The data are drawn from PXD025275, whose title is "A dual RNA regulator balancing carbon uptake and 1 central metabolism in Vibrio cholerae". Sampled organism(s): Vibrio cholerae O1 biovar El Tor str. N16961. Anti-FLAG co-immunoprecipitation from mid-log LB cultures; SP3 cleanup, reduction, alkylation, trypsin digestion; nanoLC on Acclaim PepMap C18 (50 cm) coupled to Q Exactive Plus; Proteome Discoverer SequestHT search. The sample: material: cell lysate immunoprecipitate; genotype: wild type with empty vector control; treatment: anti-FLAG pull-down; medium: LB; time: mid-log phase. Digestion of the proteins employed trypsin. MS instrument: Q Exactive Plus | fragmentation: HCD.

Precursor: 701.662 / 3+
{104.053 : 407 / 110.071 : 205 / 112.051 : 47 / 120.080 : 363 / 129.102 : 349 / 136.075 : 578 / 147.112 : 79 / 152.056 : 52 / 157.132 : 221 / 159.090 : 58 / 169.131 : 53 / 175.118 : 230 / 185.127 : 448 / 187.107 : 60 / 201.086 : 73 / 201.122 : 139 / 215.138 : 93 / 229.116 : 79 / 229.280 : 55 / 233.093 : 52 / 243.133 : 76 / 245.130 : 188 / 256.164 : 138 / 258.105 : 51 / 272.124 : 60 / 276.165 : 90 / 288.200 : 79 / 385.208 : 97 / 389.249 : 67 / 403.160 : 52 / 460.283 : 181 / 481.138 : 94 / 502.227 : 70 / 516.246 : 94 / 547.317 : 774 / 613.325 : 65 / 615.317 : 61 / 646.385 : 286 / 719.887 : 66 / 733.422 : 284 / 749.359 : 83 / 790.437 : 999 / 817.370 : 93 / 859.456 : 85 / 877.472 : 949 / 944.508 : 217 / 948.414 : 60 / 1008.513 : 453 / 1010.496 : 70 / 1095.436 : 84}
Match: IAAEMVDSMM(+15.99)MSGSVSAITR (prob. 70%); or IAAEMVDSM(+15.99)MMSGSVSAITR (prob. 20%)
Protein: Penicillin-binding protein activator LpoB (VC_1894, Q9KQV4); Species: Vibrio cholerae; Neutral mass: 2101.964 Da
Peak assignments for the first candidate: y1+ = 175.118; y2+ = 276.165; y3+ = 389.249; y4+ = 460.283; y5+ = 547.317; y6+ = 646.385; y7+ = 733.422; y8+ = 790.437; y9+ = 877.472; y10+ = 1008.513; b2+ = 185.127; b3+ = 256.164; b4+ = 385.208; b5+ = 516.246; b6+ = 615.317; b8+ = 817.370; b9+ = 948.414; b10+ = 1095.436; y9-H2O+ = 859.456; a2+ = 157.132; internal SV = 187.107; internal AE = 201.086; internal IT = 215.138; internal AAE = 272.124; internal AAEM = 403.160; internal DSMM(+15.99) = 481.138; immonium M = 104.053